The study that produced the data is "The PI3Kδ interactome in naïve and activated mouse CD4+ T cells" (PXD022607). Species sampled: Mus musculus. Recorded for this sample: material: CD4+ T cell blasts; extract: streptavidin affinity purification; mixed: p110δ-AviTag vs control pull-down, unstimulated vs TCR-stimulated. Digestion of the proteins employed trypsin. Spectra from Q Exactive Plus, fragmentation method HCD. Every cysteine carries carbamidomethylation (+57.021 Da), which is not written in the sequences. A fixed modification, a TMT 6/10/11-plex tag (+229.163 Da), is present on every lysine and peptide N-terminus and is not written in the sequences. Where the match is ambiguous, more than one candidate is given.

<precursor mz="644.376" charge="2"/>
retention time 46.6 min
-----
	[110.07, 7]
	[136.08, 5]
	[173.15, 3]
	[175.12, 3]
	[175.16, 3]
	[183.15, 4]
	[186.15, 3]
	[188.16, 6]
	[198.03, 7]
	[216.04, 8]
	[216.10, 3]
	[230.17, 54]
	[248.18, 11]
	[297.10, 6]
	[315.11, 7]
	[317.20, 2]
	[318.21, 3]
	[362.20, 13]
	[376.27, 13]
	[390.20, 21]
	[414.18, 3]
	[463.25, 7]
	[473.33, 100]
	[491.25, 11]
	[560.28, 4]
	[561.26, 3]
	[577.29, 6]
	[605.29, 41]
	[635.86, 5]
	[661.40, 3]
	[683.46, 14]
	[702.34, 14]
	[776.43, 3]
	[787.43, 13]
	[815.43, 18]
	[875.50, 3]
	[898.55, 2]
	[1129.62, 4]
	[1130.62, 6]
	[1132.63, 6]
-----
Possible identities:
  CTNPIPK (high, 99%)
Cleavages seen: 6 of 6
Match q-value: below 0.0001
Organism: Mus musculus
Measured neutral mass: 1286.737 Da
Annotation: 473.33: y2, 230.17: tag ion, 605.29: b3, 390.20: b1, 815.43: b5, 702.34: b4, 683.46: y4, 362.20: a1, 787.43: a5, 376.27: y1, 491.25: b2, 463.25: a2, 577.29: a3, 635.86: prec-NH3^2, 216.10: int TN, 898.55: y6